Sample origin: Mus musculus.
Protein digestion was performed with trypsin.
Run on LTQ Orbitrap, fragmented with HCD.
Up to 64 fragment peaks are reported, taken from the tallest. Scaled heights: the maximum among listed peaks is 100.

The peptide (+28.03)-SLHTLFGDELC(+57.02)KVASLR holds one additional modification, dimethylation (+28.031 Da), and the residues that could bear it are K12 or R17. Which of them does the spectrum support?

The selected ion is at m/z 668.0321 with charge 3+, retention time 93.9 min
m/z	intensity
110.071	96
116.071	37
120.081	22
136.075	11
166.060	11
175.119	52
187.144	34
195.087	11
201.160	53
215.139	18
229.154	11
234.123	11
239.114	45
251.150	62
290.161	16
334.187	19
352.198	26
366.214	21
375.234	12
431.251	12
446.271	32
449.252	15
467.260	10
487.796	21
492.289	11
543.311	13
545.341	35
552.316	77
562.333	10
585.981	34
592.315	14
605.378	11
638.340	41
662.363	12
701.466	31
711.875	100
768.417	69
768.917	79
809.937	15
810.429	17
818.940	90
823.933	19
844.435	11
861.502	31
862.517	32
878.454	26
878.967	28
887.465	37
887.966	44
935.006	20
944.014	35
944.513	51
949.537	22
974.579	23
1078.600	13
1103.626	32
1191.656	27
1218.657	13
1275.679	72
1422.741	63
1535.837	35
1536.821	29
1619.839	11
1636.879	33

The position is K12, as in (+28.03)-SLHTLFGDELC(+57.02)K(+28.03)VASLR. When tested against y1 at 175.119, y4 at 446.271 and y5 at 545.341, the placement at K12 holds and the placement at R17 does not.

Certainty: fairly confident
Annotated peaks: 110.071 -> imm(H), 116.071 -> b1, 120.081 -> imm(F), 175.119 -> y1, 187.144 -> internal-TL-CO, 201.160 -> a2, 215.139 -> internal-TL, 229.154 -> b2, 239.114 -> internal-HT, 251.150 -> internal-LH, 334.187 -> internal-LHT-H2O, 352.198 -> internal-LHT, 366.214 -> b3, 375.234 -> y3, 431.251 -> y7^2, 446.271 -> y4, 449.252 -> b4-H2O, 467.260 -> b4, 487.796 -> y8^2, 543.311 -> y9-H2O^2, 545.341 -> y5, 552.316 -> y9^2, 562.333 -> b5-H2O, 638.340 -> y11^2, 662.363 -> precursor-NH3^3, 701.466 -> y6, 711.875 -> y12^2, 768.417 -> y13^2, 768.917 -> y13^2 iso1, 809.937 -> y14-H2O^2, 810.429 -> y14-NH3^2, 818.940 -> y14^2, 861.502 -> y7, 878.454 -> y15-H2O^2, 878.967 -> y15-NH3^2, 887.465 -> y15^2, 887.966 -> y15^2 iso1, 935.006 -> y16-H2O^2, 944.014 -> y16^2, 944.513 -> y16^2 iso1, 974.579 -> y8, 1103.626 -> y9, 1218.657 -> y10, 1275.679 -> y11, 1422.741 -> y12, 1535.837 -> y13, 1619.839 -> y14-NH3, 1636.879 -> y14